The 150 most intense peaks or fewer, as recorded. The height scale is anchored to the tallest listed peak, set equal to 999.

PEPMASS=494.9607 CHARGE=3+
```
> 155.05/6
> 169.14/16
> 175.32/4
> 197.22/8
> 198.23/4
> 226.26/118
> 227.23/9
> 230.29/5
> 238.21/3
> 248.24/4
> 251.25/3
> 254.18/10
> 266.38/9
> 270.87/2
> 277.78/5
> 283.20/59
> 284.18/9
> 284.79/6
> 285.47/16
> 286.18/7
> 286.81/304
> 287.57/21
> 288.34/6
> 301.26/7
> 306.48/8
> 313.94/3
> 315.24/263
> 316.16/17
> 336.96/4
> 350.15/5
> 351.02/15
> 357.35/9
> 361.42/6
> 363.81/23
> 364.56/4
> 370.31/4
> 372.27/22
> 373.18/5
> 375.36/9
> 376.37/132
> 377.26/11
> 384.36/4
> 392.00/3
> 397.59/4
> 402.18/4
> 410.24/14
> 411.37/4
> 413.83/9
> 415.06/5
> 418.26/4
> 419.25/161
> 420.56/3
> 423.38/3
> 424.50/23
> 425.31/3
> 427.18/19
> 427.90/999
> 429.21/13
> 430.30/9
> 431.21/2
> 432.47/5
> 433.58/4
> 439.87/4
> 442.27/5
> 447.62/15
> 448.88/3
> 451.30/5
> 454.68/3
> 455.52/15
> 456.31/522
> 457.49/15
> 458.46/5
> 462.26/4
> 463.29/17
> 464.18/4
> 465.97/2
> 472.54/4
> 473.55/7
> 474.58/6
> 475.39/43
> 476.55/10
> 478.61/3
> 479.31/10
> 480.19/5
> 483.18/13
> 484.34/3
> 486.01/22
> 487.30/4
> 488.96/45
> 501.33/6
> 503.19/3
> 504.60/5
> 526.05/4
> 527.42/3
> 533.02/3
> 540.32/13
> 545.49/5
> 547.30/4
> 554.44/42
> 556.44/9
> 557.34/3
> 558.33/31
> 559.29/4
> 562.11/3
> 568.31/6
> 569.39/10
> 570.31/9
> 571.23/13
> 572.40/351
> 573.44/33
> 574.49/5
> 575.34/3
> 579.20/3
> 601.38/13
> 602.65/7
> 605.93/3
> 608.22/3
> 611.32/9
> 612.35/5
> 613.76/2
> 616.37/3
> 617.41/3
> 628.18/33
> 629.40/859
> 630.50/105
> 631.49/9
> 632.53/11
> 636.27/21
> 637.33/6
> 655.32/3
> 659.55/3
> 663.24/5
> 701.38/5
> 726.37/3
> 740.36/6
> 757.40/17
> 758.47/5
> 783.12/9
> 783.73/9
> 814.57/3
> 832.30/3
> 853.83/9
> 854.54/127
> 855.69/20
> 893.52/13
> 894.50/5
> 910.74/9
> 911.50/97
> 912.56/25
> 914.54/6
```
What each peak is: y3++ = 286.81 | b5++ or y4++ = 315.24 | b6++ = 363.81 | y1 = 376.37 | y1 M+1 = 377.26 | y6++ or b7++ = 427.90 | b8++ = 456.31 | y2 = 475.39 | y2 M+1 = 476.55 | parent-H2O+++ = 488.96 | b4 = 558.33 | b4 M+1 = 559.29 | y3 = 572.40 | y3 M+1 = 573.44 | y4 or b5 = 629.40 | y6 or b7 = 854.54 | b8 = 911.50 | b8 M+1 = 912.56
Peptide call: (tmt)-AEAGAPQGPVK(tmt), 0.99
Mods: a TMT 6/10/11-plex tag on the N-terminus and a TMT 6/10/11-plex tag on K11; Formula: C60[13C]8H113N15[15N]2O19; Cleavages seen: 5 of 10; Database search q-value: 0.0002; From protein: Choline transporter-like protein (PAPYR_9666, A0ABQ8U7T5); Stretches of unproven order: A1-G4, A5-P6, Q7-G8

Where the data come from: The material is from Paratrimastix pyriformis. Recorded for this sample: material: cells; tmt channels: differential centrifugation subcellular fractions (LOPIT). Digestion was done with trypsin. Recorded with CID fragmentation (instrument: Orbitrap Fusion). The fragment scans are low resolution (about ±0.5 m/z).